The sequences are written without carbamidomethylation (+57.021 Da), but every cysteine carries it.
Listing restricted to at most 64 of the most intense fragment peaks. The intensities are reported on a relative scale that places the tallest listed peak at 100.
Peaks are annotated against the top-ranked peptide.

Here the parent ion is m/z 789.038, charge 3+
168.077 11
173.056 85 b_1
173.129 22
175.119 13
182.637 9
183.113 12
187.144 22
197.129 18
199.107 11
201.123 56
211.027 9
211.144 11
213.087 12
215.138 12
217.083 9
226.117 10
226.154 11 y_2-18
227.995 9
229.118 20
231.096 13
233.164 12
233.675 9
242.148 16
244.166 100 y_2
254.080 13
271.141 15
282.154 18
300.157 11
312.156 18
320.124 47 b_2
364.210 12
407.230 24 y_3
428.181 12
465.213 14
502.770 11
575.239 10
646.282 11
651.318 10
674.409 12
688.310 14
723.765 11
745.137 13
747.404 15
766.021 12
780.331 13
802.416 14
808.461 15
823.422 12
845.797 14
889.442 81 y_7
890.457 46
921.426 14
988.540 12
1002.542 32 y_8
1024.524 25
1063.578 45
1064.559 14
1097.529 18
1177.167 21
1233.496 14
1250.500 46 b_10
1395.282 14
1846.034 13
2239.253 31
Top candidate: (carb)-EFLDDTHEGYIITSFFYPK, weak
Measured neutral mass: 2364.092 Da

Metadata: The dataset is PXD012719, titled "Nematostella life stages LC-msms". This one is from Nematostella vectensis. Proteolysis was carried out with trypsin. For these measurements the instrument was Q Exactive. Fragments with a clear isotope pattern were recalculated as singly charged ions.